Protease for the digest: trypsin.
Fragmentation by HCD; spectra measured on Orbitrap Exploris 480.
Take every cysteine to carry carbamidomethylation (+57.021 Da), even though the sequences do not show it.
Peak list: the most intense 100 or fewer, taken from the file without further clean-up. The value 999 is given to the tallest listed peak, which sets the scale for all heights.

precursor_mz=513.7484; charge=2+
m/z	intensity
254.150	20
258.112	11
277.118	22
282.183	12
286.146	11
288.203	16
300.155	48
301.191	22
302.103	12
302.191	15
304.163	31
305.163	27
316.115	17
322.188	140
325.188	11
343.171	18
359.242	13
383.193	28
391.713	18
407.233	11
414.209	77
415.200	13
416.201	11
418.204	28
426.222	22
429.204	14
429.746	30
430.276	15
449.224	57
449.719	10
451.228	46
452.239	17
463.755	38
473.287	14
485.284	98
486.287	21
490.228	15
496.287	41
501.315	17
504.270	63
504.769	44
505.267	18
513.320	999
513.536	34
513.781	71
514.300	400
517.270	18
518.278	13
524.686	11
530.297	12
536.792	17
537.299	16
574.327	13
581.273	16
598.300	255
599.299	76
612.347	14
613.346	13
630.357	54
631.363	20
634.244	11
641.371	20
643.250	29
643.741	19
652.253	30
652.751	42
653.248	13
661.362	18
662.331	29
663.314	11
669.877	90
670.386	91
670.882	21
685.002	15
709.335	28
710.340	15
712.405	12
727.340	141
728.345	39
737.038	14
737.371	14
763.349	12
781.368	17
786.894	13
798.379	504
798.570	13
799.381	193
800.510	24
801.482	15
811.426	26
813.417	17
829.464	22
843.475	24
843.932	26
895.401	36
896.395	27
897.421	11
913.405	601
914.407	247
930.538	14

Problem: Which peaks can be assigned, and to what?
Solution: y_2 +FR (322.188) | y_3 +E (451.228) | y_4 +F (598.300) | y_5 +E (727.340) | y_6 +A (798.379) | y_7 +D (913.405) | b_3 +IDA (300.155) | b_4 +E (429.204) | y_4-NH3 (581.273) | y_5-H2O (709.335) | y_7-H2O (895.401) | int(EF) (277.118) | int(DAE) (316.115) | y_4 M+1 (599.299) | y_5-H2O M+1 (710.340) | y_5 M+1 (728.345) | y_6 M+1 (799.381) | y_7 M+1 (914.407)

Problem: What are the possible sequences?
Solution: IDAEFEFR (prob. 99%)